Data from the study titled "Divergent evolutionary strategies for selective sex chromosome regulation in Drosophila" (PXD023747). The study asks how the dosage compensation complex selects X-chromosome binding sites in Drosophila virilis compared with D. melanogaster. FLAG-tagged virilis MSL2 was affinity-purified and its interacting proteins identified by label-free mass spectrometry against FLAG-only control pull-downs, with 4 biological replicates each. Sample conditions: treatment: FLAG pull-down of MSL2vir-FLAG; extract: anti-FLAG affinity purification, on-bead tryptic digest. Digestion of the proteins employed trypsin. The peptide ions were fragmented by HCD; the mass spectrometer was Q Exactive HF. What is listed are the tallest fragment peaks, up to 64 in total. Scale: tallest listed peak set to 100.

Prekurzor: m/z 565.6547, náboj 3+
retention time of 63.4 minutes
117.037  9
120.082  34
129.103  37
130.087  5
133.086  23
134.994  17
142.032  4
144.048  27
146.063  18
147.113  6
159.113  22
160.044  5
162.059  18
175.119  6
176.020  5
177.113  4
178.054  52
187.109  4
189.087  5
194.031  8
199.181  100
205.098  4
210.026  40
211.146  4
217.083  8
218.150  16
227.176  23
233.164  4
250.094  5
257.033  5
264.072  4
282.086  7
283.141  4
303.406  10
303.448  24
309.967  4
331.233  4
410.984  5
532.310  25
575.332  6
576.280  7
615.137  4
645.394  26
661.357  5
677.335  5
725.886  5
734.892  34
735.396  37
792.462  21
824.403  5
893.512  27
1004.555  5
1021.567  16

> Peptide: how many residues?
The peptide is 15 residues long.

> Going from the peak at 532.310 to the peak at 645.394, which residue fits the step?
The separation is 113.084, consistent with leucine or isoleucine (L/I) at residue mass 113.084.

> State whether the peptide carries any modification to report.
No modifications to list.

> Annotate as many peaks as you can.
147.11 y(1), 218.15 y(2), 331.23 y(3), 532.31 y(5), 645.39 y(6), 792.46 y(7), 893.51 y(8), 1021.57 y(9), 575.33 y(10) 2+, 661.36 y(12) 2+, 734.89 y(13) 2+, 227.18 b(2), 129.10 y(1)-H2O, 130.09 y(1)-NH3, 725.89 y(13)-H2O 2+, 199.18 a(2), 205.10 int FG, 120.08 immonium F, 735.40 y(13) 2+ 13C

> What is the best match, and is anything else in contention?
LIFGDKQTFLSNLAK
Estimated probability: 99%

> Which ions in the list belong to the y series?
y1, y2, y3, y5, y6, y7, y8, y9, y10, y12 and y13.